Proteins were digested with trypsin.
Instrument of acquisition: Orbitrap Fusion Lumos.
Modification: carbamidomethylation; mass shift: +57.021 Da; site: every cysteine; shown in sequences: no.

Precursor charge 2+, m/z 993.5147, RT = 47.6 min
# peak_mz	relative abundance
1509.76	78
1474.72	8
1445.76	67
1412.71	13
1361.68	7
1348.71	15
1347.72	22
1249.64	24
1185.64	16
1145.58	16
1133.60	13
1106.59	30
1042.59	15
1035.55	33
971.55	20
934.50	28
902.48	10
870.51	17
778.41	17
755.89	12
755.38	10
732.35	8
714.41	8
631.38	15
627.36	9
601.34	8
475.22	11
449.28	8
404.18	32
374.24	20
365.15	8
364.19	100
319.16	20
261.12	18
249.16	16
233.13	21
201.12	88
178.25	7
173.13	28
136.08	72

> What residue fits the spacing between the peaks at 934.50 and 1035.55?
The gap is 101.05, which matches threonine (T), residue mass 101.05.

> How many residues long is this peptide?
Residues: 19.

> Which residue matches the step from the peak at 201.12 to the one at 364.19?
Measured gap 163.07 versus residue mass 163.06: a match to tyrosine (Y).

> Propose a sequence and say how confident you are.
TVYLPYE(me)ATGVM(ox)GSIGGIK (high, 90%)

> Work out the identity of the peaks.
b3+ 364.19
b2+ 201.12
y15+ 1509.76
immonium Y 136.08
y15-CH4SO+ 1445.76
y11+ 1035.55
internal-PYE(me) 404.18
y12+ 1106.59
a2+ 173.13
y10+ 934.50
y13+ 1249.64
internal-PY-CO 233.13
y4+ 374.24
y11-CH4SO+ 971.55
internal-PY 261.12
y8+ 778.41
y10-CH4SO+ 870.51
y13-CH4SO+ 1185.64
y7+ 631.38
y14-CH4SO+ 1348.71
y12-CH4SO+ 1042.59
y14+ 1412.71
y15++ 13C 755.89
internal-PYE(me)A 475.22
y15++ 755.38
y8-CH4SO+ 714.41

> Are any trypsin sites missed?
No missed cleavages.

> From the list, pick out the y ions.
y4, y7, y8, y10, y11, y12, y13, y14 and y15.

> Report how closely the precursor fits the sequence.
The m/z should be 993.5163 in theory, so the error is -1.6 ppm.